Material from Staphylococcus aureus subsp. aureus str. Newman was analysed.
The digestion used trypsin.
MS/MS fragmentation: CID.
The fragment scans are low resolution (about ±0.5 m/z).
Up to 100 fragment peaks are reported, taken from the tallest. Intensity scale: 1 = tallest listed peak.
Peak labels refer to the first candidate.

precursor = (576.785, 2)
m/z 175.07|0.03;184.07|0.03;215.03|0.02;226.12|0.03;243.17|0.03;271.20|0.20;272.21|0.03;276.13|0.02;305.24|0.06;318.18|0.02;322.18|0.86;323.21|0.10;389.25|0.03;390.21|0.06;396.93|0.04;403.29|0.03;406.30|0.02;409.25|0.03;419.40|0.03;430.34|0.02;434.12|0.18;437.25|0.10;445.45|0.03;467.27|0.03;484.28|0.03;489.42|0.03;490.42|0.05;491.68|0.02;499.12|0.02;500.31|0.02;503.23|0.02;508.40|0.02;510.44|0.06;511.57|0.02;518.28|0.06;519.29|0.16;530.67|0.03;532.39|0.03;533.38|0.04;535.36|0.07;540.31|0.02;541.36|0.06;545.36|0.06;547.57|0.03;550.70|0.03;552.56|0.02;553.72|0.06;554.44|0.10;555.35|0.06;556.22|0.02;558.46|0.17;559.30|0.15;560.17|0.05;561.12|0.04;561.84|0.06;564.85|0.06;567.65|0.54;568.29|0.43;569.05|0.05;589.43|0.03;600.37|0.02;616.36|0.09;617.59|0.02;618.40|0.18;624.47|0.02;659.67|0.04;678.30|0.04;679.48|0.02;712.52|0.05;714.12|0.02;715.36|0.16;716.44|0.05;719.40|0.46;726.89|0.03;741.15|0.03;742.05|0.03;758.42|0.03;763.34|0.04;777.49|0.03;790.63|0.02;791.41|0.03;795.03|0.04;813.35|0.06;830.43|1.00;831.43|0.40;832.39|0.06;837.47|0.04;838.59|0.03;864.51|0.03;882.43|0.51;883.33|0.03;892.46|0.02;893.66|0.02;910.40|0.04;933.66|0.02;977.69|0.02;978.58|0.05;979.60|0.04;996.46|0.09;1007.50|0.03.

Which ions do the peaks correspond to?
175.07: y1; 276.13: y2; 390.21: y3; 519.29: y4; 618.40: y5; 719.40: y6; 882.43: y7; 996.46: y8; 271.20: b2; 434.12: b3; 535.36: b4; 763.34: b6; 600.37: y5-H2O; 518.28: b4-NH3; 616.36: b5-H2O; 243.17: a2; 406.30: a3; 567.65: p-H2O 2+; 883.33: y7 isotope

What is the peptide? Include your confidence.
(+57.02)-VNYTVENTR (strong, 85%); alternatively anything else (very weak, 15%)